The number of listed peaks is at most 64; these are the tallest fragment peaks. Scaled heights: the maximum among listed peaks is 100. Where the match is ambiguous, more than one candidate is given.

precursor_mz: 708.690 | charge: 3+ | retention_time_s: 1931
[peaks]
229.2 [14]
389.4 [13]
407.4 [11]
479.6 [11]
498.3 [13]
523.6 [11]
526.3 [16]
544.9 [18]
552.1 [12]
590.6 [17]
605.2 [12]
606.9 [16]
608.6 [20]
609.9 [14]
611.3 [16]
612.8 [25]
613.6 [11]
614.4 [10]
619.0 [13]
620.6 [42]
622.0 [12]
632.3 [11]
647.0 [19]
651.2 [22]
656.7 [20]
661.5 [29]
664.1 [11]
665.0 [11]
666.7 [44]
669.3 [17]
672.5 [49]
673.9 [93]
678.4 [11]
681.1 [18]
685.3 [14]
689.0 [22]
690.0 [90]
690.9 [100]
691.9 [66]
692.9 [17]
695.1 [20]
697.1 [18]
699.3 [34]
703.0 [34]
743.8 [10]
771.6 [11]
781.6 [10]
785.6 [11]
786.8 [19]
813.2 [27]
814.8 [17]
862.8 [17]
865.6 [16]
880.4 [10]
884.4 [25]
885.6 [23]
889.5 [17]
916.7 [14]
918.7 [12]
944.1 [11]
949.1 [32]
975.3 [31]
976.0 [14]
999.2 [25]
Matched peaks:
y4: 526.3
b10^2: 620.6
y12^2: 672.5
parent-18^3: 703.0
y7: 813.2
b7: 880.4
y8: 884.4
b17^2: 975.3
Peptide: KYNFDLVVNFAAESHVDR [99%]
Formula: C96H142N26O29; Theoretical neutral mass: 2123.0436 Da; Share of listed intensity explained: 16%; Protein match: dTDP-glucose 4,6-dehydratase (B2M23_07230, A0AAC9QSZ8); Protein's organism: Eubacterium limosum; Order not shown by the fragments: K1-L6, V8-F10, A12-S14, H15-D17

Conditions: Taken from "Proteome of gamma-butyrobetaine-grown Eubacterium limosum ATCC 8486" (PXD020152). The origin of the sample is Eubacterium limosum. The sample: strain: ATCC 8486; genome: CP019962.1; material: cells; treatment: gamma-butyrobetaine as growth substrate; dose: 50 mM; medium: defined anaerobic low salt medium. The digestion used trypsin. Spectra from Orbitrap Fusion. The fragment scans are low resolution (about ±0.5 m/z).